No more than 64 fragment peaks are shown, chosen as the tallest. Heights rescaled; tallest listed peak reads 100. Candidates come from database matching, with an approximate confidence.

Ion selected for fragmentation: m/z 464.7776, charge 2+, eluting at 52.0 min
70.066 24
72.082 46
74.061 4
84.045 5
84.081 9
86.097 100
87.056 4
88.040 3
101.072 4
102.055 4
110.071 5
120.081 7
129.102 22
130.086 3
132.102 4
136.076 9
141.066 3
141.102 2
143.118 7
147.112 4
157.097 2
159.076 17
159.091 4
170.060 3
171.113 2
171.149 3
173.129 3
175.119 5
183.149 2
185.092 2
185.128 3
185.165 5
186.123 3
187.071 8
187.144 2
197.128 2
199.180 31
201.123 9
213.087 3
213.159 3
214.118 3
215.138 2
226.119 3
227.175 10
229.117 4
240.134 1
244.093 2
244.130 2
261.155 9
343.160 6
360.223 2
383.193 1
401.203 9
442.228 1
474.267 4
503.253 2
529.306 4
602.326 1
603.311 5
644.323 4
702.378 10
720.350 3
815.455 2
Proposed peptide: LLVENVNK 0.99
Formula: C41H73N11O13; Error: +1.8 ppm; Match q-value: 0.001; Protein's organism: Danio rerio; Measured neutral mass: 927.541 Da
Explained peaks: 72.082: Imm-V; 84.045: Imm-E-H2O; 84.081: Imm-K-NH3; 86.097: Imm-L/I; 87.056: Imm-N; 102.055: Imm-E; 129.102: y1-H2O; 130.086: y1-NH3; 147.112: y1; 185.165: int LV-CO; 186.123: int NV-CO; 199.180: a2; 201.123: int VE-CO; 213.159: int LV; 214.118: int NV; 227.175: b2; 229.117: int VE; 244.093: int EN; 244.130: y2-NH3; 261.155: y2; 343.160: int VEN; 360.223: y3; 442.228: int VENV; 474.267: y4; 603.311: y5; 702.378: y6; 815.455: y7

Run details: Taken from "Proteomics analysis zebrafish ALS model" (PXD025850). The material is from Danio rerio. Conditions of this sample: material: whole larvae; time: 6 days post fertilization. The protease used was trypsin. The spectra were recorded on Q Exactive.